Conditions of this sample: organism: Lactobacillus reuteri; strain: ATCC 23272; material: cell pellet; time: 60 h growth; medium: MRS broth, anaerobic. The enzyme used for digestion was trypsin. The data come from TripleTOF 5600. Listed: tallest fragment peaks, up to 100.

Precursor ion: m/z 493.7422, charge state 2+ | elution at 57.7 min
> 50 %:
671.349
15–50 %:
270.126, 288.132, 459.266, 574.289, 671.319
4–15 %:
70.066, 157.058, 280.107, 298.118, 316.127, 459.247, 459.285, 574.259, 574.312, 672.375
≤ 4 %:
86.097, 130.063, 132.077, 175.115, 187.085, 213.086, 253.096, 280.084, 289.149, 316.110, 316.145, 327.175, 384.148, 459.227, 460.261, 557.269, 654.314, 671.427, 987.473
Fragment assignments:
70.066,immonium P
86.097,immonium L/I
175.115,y1
213.086,int. PD
288.132,a2
298.118,b2-H2O
316.127,b2
327.175,y6-H2O²⁺
384.148,int. PDGN
459.266,y4
557.269,y5-NH3
574.289,y5
654.314,y6-NH3
671.349,y6
Proposed sequence: EWPDGNLR, 99%
Modifications: none
Molecular formula: C43H63N13O14
Explained intensity: 65%
Protein's organism: Limosilactobacillus reuteri
Observed mass: 985.470 Da